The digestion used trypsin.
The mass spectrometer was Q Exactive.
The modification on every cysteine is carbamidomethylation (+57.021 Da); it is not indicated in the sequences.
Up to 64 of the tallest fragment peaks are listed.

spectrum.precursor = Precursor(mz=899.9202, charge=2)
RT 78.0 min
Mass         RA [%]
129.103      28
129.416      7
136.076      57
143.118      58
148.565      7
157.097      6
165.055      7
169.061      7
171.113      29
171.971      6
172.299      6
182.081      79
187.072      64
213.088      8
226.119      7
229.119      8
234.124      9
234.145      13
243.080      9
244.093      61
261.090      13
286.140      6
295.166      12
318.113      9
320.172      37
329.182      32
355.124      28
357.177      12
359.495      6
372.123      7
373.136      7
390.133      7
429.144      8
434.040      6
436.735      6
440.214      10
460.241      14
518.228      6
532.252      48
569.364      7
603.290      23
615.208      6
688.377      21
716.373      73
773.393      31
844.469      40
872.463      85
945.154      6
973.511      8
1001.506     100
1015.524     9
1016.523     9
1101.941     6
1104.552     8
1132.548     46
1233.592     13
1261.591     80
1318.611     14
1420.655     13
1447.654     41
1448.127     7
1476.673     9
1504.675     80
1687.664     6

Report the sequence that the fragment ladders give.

The precursor ion (m/z 899.9202, charge 2+) has a neutral mass of 1797.826 Da.

b series (read from the N-terminus; start 1.007, a proton):
b2 320.172: +319.165 = a mass that would fit R + Y
b4 532.252: +212.080 = a mass that would fit D + P
b5 603.290: +71.038 = A
b6 716.373: +113.083 = L/I
b7 773.393: +57.020 = G
b8 872.463: +99.070 = V
b9 1001.506: +129.043 = E
b10 1132.548: +131.042 = M
b11 1261.591: +129.043 = E
b12 1318.611: +57.020 = G
b13 1447.654: +129.043 = E
b14 1504.675: +57.021 = G
Step from the last b ion to MH+ less water: 276.15 = a mass that would fit L/I + Y

Result: {319.165}{212.080}ALGVEMEGEG{276.15}, incomplete where a mass is shown. Mass does not tell L from I, so L stands for either.

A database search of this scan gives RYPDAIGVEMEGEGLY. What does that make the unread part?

319.165 = RY (calculated 319.164)
212.080 = PD (calculated 212.080)
276.15 = LY (calculated 276.147)
The whole peptide comes to 1797.824 Da, against 1797.826 measured.

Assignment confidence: 99%
Interpreted peaks:
* 129.103 = GV-28 internal
* 136.076 = imm Y
* 143.118 = IG-28 internal
* 157.097 = GV internal
* 171.113 = IG internal
* 182.081 = y(1)
* 187.072 = DA internal
* 213.088 = PD internal
* 229.119 = VE internal
* 243.080 = EM-18 internal
* 244.093 = GEG internal
* 261.090 = EM internal
* 286.140 = GVE internal
* 295.166 = y(2)
* 318.113 = MEG internal
* 320.172 = b(2)
* 357.177 = DAIG internal
* 372.123 = EME-18 internal
* 373.136 = EGEG internal
* 390.133 = EME internal
* 436.735 = b(8)^2+
* 532.252 = b(4)
* 603.290 = b(5)
* 688.377 = a(6)
* 716.373 = b(6)
* 773.393 = b(7)
* 844.469 = a(8)
* 872.463 = b(8)
* 973.511 = a(9)
* 1001.506 = b(9)
* 1104.552 = a(10)
* 1132.548 = b(10)
* 1233.592 = a(11)
* 1261.591 = b(11)
* 1318.611 = b(12)
* 1447.654 = b(13)
* 1476.673 = a(14)
* 1504.675 = b(14)